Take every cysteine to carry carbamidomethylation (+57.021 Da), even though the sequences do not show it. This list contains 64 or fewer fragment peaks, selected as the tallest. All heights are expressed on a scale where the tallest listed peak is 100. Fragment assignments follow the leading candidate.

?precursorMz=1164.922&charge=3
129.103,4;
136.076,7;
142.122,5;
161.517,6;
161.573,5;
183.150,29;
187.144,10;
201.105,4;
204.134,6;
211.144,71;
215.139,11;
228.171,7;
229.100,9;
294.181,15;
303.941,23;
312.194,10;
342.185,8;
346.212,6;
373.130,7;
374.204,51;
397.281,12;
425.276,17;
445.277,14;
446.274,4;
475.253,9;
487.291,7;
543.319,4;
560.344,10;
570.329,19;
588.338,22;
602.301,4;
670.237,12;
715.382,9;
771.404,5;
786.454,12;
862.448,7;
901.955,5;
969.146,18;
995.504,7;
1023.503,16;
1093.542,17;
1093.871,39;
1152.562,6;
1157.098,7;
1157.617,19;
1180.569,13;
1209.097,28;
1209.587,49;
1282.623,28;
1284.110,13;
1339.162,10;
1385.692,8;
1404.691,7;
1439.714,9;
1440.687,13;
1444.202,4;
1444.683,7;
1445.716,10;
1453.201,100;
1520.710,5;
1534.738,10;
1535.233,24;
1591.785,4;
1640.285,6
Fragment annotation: 129.103: y1-H2O, 136.076: imm Y, 187.144: a2, 204.134: y2, 215.139: b2, 294.181: b3-H2O, 312.194: b3, 342.185: int. PML, 374.204: int. PLY, 397.281: a4, 425.276: b4, 445.277: y5, 475.253: int. TPLY, 560.344: a5, 570.329: b5-H2O, 588.338: b5, 602.301: int. PLYPM, 715.382: int. PLYPML, 771.404: y15++, 786.454: y8, 901.955: y17++, 1093.542: y30+++, 1093.871: y30+++ isotope, 1180.569: y22++, 1209.097: y23++, 1282.623: y24++, 1339.162: y25++, 1385.692: y14, 1404.691: y26++, 1444.202: y27-H2O++, 1444.683: y27-NH3++, 1453.201: y27++, 1534.738: y28++, 1535.233: y28++ isotope
Candidate: LTPLYPMLFGGGQEWNFRPGTENTPMIAGLGK (highly likely)
Modifications: none
Calculated monoisotopic mass: 3491.7370 Da
Protein match: Selenocysteine lyase (Scly, A0A0R4J069)
Taxon: Mus musculus
Observed mass: 3491.744 Da
Residues the ladder does not order: L1-T2, G11-W15, N16-F17, P19-T24, P25-I27, A28-L30, G31-K32

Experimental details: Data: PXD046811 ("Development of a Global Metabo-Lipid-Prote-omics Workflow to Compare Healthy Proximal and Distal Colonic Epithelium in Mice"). The sample derives from Mus musculus. Proteins were cut into peptides with trypsin. Acquisition details: instrument Q Exactive HF-X, fragmentation HCD.